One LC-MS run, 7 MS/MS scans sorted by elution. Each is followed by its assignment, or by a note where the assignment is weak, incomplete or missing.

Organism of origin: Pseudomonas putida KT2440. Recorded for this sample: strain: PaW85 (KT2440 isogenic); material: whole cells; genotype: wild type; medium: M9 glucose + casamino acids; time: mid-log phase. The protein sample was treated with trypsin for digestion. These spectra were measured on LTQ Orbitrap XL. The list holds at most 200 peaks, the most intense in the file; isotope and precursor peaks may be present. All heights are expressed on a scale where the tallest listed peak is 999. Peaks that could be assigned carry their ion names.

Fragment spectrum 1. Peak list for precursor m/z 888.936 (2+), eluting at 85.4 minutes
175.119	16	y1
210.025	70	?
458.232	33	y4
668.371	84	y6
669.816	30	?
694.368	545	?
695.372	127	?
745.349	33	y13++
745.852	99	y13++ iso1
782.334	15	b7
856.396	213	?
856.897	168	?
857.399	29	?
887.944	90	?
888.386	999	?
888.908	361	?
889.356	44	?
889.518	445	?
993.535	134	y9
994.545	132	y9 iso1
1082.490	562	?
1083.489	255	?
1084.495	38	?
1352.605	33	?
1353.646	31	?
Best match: LTAHDDEPVEPLPGER with an M+2 precursor
Confidence: 90%
Protein match: Zinc finger/thioredoxin putative domain-containing protein (PP_4819, Q88DK6)

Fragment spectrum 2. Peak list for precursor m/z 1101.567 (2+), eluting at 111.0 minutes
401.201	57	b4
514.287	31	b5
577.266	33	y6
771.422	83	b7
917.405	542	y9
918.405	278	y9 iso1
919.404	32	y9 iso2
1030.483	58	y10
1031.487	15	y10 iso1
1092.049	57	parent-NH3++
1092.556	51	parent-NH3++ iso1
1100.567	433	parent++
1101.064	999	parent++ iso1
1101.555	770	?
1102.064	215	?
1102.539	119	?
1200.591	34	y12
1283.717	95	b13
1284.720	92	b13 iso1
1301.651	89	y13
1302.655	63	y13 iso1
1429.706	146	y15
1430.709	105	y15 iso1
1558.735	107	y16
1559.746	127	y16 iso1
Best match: ALSELKEGATVAIPNEGSNSGR with an M+2 precursor
Confidence: 70%
Other contenders: SLAELKEGATVAIPNEGSNSGR with an M+2 precursor 20%

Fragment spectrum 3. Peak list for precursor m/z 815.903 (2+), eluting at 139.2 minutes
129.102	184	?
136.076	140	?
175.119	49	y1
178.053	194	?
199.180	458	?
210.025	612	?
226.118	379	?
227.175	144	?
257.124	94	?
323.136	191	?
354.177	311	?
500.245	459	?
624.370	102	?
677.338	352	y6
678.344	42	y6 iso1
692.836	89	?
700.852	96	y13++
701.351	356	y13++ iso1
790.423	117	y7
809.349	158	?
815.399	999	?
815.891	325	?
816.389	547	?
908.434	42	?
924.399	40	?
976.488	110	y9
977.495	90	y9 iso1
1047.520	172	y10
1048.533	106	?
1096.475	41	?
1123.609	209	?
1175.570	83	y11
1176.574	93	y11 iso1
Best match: LDPQQAADLPNFGSR with an M+2 precursor
Confidence: 90%
Other contenders: LDPQQ(+0.98)AADLPNFGSR with an M+1 precursor 5%
Protein match: Glutathione hydrolase proenzyme (PP_3535, Q88H30)

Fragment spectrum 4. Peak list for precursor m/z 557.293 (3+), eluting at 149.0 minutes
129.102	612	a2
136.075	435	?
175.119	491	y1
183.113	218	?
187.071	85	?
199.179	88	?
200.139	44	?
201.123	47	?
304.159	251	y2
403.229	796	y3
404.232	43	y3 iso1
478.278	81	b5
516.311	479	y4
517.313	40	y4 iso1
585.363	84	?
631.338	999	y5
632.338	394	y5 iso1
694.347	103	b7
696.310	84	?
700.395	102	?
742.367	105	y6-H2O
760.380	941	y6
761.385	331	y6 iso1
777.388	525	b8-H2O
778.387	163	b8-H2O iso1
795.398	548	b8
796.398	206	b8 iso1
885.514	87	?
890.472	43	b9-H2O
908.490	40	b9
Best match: VGLHASETLEDIVER with an M+2 precursor
Confidence: 99%
Protein match: Uncharacterized protein (PP_5737, A0A140FWU0)

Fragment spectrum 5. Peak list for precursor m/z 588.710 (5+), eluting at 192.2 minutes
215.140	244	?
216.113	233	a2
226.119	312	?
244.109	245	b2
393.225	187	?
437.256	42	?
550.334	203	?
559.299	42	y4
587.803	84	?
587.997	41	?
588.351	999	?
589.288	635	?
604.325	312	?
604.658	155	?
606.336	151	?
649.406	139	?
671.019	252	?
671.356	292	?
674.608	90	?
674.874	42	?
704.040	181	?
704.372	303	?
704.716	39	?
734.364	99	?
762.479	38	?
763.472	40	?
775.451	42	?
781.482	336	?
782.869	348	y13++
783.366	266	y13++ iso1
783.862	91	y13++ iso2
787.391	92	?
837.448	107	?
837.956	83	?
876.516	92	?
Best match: GWINLHQILAVKPYADGHHDLPWTR with an M+2 precursor
Confidence: 30%
Other contenders: GWIN(+0.98)LHQILAVKPYADGHHDLPWTR with an M+1 precursor 25%; GWINLHQ(+0.98)ILAVKPYADGHHDLPWTR with an M+1 precursor 5%

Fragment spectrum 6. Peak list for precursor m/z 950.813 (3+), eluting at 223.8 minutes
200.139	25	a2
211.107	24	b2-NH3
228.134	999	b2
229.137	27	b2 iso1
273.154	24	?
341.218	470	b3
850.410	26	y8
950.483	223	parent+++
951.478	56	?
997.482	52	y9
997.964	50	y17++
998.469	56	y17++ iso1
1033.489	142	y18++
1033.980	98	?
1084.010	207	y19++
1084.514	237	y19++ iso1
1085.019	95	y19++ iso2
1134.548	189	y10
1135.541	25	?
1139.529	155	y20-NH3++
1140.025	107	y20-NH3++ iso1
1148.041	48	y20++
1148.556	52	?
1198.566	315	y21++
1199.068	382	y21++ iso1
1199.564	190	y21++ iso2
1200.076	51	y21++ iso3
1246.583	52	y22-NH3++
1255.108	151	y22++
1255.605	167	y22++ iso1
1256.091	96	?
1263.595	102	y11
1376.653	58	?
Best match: LNILTQTANDEFLLEHFSGTEELSK with an M+1 precursor
Confidence: 99%
Protein match: Uncharacterized protein (PP_3106, Q88I93)

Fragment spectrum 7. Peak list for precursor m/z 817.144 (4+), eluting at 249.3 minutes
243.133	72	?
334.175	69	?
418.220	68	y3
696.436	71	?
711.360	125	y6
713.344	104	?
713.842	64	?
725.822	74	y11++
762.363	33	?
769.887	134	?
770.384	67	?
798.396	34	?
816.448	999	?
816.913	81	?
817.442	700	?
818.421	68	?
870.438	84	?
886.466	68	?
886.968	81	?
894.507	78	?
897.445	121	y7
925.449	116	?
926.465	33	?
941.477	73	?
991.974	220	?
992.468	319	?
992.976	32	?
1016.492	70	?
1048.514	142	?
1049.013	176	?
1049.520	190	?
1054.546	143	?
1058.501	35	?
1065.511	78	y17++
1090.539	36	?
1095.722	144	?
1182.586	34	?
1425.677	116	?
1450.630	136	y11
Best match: SIQNADEFTKPLQELVTEYC(+57.02)WGHVWGR with an M+2 precursor
Confidence: 50%
Other contenders: SIQN(+0.98)ADEFTKPLQELVTEYC(+57.02)WGHVWGR with an M+1 precursor 10%